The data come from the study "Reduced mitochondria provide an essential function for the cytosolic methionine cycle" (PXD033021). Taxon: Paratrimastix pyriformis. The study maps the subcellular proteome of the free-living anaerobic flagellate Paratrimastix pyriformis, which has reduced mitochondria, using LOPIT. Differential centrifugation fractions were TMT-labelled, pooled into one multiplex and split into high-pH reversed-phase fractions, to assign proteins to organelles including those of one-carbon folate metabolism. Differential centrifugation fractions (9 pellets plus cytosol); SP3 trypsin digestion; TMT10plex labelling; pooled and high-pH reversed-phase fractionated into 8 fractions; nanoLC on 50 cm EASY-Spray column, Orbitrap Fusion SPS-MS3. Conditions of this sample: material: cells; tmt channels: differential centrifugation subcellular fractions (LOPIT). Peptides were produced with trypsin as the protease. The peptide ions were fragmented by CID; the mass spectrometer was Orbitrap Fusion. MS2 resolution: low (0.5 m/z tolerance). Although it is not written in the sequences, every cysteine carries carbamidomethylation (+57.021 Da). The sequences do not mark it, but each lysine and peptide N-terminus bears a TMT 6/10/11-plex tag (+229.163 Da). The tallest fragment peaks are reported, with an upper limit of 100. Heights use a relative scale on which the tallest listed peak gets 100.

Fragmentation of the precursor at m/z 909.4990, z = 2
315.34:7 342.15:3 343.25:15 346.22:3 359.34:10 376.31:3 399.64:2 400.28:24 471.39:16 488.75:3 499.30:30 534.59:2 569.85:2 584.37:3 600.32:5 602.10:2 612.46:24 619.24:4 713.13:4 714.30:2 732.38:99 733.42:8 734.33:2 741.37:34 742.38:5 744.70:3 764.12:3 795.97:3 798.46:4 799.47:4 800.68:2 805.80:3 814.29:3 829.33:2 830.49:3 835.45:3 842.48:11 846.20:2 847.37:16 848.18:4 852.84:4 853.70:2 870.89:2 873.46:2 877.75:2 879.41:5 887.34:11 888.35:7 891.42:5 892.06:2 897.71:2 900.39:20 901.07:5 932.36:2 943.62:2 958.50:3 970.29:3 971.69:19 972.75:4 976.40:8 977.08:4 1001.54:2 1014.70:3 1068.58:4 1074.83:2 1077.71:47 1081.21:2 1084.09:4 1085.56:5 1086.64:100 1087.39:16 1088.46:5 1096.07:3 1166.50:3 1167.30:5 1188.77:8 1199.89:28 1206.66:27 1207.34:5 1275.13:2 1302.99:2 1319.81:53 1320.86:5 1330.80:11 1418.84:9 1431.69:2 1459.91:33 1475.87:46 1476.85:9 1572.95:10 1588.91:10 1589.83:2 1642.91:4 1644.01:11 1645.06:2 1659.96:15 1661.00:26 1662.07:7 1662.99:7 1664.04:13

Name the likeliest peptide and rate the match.
* LGVLETEDLMELAR, probability 99%

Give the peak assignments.
b8 (1086.64) | y6 (732.38) | y11 (1319.81) | y9 (1077.71) | y13 (1475.87) | b5 (741.37) | b11 (1459.91) | b3 (499.30) | b9 (1199.89) | y10 (1206.66) | b2 (400.28) | b4 (612.46) | precursor-18(2+) (900.39) | b7 (971.69) | a3 (471.39) | y7 (847.37) | b1 (343.25) | b13 (1644.01) | b10 (1330.80) | b6 (842.48) | y3 (359.34) | b12 (1572.95) | y13 isotope (1476.85) | y12 (1418.84) | y10-18 (1188.77) | y8 (976.40) | y6 isotope (733.42) | a1 (315.34) | b5 isotope (742.38) | y11 isotope (1320.86) | y7 isotope (848.18) | y5 (619.24) | b7 isotope (972.75) | b8-18 (1068.58) | y7-17 (830.49) | y8-18 (958.50) | a7 (943.62) | b13 isotope (1645.06)

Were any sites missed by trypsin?
The peptide contains none.

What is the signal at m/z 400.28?
m/z 400.28 corresponds to b2, i.e. the first 2 residues (LG), charge 1+.

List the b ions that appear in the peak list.
b1, b2, b3, b4, b5, b6, b7, b8, b9, b10, b11, b12 and b13.

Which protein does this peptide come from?
Dipeptidyl peptidase IV (CD26) (PAPYR_7888, A0ABQ8UBU6), residues 629 to 642.